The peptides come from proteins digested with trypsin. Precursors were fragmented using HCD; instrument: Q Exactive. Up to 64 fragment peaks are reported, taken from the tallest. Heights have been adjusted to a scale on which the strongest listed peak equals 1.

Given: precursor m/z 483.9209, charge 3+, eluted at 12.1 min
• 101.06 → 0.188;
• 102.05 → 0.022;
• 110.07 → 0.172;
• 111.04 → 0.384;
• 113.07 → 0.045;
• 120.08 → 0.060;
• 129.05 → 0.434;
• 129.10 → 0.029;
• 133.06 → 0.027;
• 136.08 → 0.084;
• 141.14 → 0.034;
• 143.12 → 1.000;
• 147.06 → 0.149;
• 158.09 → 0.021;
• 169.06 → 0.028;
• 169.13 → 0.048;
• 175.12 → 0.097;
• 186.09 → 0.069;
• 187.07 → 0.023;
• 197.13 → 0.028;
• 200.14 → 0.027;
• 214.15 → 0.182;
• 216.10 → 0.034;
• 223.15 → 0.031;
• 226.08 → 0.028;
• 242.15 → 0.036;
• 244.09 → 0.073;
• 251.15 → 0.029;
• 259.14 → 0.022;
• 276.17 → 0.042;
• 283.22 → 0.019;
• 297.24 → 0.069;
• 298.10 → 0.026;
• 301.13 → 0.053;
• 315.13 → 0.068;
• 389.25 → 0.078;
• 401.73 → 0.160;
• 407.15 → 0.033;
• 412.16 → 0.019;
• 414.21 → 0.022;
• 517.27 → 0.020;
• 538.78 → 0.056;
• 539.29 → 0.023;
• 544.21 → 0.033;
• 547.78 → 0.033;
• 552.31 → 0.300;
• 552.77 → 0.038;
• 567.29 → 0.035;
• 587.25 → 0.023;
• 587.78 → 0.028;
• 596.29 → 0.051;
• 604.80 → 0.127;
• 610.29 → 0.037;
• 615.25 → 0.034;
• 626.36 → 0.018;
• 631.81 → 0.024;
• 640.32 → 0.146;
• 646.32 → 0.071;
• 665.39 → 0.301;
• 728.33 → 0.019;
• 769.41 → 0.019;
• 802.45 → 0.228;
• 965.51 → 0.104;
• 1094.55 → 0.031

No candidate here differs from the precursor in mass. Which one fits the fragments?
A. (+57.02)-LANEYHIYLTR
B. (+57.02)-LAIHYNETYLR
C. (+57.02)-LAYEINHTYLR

A, namely (+57.02)-LANEYHIYLTR.

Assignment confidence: good
Identified fragments: 102.05 (imm(E)), 110.07 (imm(H)), 136.08 (imm(Y)), 143.12 (a1), 158.09 (y1-NH3), 175.12 (y1), 186.09 (internal AN), 214.15 (a2), 216.10 (internal NE-CO), 223.15 (internal HI-CO), 226.08 (internal NE-H2O), 242.15 (b2), 244.09 (internal NE), 251.15 (internal HI), 259.14 (y2-NH3), 276.17 (y2), 301.13 (internal YH), 315.13 (internal ANE), 389.25 (y3), 401.73 (y6++), 407.15 (internal NEY), 414.21 (internal YHI), 538.78 (y8-H2O++), 544.21 (internal NEYH), 547.78 (y8++), 552.31 (y4), 596.29 (y9-NH3++), 604.80 (y9++), 631.81 (y10-NH3++), 640.32 (y10++), 665.39 (y5), 802.45 (y6), 965.51 (y7), 1094.55 (y8)